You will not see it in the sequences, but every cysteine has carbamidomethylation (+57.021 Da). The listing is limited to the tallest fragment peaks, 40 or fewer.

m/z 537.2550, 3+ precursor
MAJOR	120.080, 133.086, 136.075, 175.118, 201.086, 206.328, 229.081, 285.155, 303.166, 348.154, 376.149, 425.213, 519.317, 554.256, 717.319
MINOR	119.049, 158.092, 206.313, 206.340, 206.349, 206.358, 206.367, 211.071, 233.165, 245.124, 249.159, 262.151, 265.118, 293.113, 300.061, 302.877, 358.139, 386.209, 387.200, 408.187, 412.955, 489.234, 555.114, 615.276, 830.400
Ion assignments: 120.08 -> immonium F | 136.08 -> immonium Y | 158.09 -> y1-NH3 | 175.12 -> y1 | 201.09 -> a2 | 211.07 -> b2-H2O | 229.08 -> b2 | 245.12 -> y2-NH3 | 262.15 -> y2 | 265.12 -> int(YE-CO) | 293.11 -> int(YE) | 348.15 -> a3 | 358.14 -> b3-H2O | 376.15 -> b3 | 408.19 -> y3-NH3 | 425.21 -> y3 | 489.23 -> b4 | 554.26 -> y4 | 615.28 -> b6-H2O | 717.32 -> y5 | 830.40 -> y6
First choice: [Acetyl]-DAFLGSFLYEYSR (confidence 85%) or anything else (confidence 15%)
PTMs: acetylation on the N-terminus; Formula: C76H104N16O23; Monoisotopic mass: 1608.7460 Da; Intensity explained: 67%; Backbone bonds with an ion: 9 of 12; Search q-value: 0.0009; From protein: Albumin (ALB, P02769); Location: 347-359; Protein's organism: Bos taurus; Neutral mass: 1608.743 Da; Order taken from the database: D1-A2, G5-F7

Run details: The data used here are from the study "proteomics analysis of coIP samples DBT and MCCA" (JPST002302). The material is from Mus musculus. Sample details: genotype: wild type; treatment: IgG control pull-down. Proteolysis: trypsin. Data were collected with HCD fragmentation on Q Exactive.